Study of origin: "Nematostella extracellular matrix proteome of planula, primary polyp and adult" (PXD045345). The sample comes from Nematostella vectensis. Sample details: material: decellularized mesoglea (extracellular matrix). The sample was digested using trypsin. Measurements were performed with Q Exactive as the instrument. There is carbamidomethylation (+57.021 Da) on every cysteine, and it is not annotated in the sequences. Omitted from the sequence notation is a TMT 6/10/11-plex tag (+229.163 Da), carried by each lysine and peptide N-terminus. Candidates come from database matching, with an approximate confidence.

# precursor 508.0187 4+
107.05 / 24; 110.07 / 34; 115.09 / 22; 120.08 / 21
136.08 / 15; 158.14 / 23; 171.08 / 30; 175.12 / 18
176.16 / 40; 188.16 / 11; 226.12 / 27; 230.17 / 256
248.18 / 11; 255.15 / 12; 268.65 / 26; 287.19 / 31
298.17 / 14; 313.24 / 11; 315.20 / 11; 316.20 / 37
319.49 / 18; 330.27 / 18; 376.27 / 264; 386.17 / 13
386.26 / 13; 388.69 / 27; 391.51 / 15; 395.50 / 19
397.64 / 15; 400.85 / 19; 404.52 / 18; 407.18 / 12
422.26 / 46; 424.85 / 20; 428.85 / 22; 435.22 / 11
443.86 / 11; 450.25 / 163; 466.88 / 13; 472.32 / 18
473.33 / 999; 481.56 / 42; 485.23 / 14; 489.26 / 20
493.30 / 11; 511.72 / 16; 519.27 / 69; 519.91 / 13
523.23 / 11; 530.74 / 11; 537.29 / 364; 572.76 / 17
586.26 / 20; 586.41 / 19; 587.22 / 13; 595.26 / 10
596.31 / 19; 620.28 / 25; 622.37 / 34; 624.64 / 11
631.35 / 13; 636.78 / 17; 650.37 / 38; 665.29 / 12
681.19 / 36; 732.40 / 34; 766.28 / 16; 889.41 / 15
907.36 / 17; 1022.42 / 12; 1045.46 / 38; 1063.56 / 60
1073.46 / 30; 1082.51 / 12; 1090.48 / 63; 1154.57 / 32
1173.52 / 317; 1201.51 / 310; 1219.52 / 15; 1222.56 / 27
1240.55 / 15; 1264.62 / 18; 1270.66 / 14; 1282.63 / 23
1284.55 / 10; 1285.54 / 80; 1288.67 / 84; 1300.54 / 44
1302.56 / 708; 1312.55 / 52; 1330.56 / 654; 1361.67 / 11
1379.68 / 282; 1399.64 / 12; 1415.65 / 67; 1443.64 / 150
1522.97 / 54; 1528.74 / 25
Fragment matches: 376.27: y1; 473.33: y2; 586.41: y3; 1154.57: y7; 1282.63: y8; 1379.68: y9; 287.19: b1; 450.25: b2; 537.29: b3; 650.37: b4; 1330.56: b9; 1443.64: b10; 489.26: y6-17^2; 1264.62: y8-18; 1361.67: y9-18; 519.27: b3-18; 1312.55: b9-18; 422.26: a2; 622.37: a4; 1302.56: a9; 1415.65: a10; 226.12: PQ internal; 298.17: SIP internal; 681.19: PQCQE[+37.9469] internal; 136.08: Imm-Y; 230.17: whole tag
Candidates, best first:
- GYSIPQCQELLPK and a calcium ion in place of two protons (+37.947 Da), position not fixed by the fragments, very likely, 90%
Protein match: Citrate synthase (NEMVEDRAFT_v1g82156, A7RI62); Organism: Nematostella vectensis; Measured neutral mass: 2028.046 Da